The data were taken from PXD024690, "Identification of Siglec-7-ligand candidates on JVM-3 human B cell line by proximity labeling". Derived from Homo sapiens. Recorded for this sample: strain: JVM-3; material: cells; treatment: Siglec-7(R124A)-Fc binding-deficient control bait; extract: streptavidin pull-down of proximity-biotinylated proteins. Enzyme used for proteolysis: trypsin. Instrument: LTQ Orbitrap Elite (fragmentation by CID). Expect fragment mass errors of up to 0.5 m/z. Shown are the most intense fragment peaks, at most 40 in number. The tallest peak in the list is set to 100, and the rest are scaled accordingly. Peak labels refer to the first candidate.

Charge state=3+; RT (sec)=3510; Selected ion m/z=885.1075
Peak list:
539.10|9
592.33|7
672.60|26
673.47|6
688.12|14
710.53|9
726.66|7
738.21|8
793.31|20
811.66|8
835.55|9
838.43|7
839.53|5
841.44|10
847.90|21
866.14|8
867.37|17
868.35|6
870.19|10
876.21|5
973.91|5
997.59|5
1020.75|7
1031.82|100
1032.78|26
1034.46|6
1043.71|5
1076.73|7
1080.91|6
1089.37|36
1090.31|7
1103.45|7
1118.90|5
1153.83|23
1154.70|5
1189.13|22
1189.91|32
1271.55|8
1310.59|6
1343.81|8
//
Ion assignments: y6 (710.53); y10 (1076.73); y10 2+ (539.10); y13 +PVA (1343.81); y13 2+ (672.60); y14 2+ +M (738.21); y15 2+ +F (811.66); y19 2+ (1031.82); y19 3+ (688.12); y20 2+ +D (1089.37); y20 3+ (726.66); y21 2+ +E (1153.83); y22 2+ +A (1189.13); y22 3+ (793.31); y23 3+ +Y (847.90); b5 (592.33); b11 (1310.59)
Sequences that fit: {"IYAEDPS[+27.9949]NNFMPVAGPLVHLSTPR": 0.35, "something else": 0.65}
Observed mass: 2652.301 Da